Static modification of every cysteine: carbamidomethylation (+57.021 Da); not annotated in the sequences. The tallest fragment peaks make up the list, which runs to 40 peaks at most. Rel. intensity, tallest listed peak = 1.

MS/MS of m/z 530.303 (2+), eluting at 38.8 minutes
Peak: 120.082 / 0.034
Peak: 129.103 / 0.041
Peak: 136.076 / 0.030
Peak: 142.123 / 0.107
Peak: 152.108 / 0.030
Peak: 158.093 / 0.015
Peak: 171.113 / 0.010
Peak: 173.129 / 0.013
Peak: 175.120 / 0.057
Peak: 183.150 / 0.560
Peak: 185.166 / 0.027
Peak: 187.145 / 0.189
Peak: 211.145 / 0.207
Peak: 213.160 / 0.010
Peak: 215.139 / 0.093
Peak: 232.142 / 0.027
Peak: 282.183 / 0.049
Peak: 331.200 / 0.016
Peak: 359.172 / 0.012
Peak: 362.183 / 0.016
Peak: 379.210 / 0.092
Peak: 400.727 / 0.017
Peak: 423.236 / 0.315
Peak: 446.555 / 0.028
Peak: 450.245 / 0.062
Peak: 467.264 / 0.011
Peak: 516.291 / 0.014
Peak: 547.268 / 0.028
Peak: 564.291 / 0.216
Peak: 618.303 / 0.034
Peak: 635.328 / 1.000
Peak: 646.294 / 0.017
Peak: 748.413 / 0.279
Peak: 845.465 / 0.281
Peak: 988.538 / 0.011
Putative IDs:
- ITPIANAFGR (99%)
PTMs: none | Formula: C48H78N14O13 | Intensity explained: 90% | Cleavages seen: 8 of 9 | Protein's organism: Homo sapiens | Observed mass: 1058.591 Da | Order taken from the database: I1-T2
Peaks accounted for: y1 = 175.120, y2 = 232.142, y3 = 379.210, y4 = 450.245, y5 = 564.291, y6 = 635.328, y7 = 748.413, y8 = 845.465, y8^2+ = 423.236, b2 = 215.139, y1-NH3 = 158.093, y3-NH3 = 362.183, y5-NH3 = 547.268, y6-NH3 = 618.303, a2 = 187.145, PI-CO internal = 183.150, PI internal = 211.145, PIA internal = 282.183, PIANA internal = 467.264, imm. F = 120.082

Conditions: The sample was prepared from Homo sapiens. Fragmentation | HCD.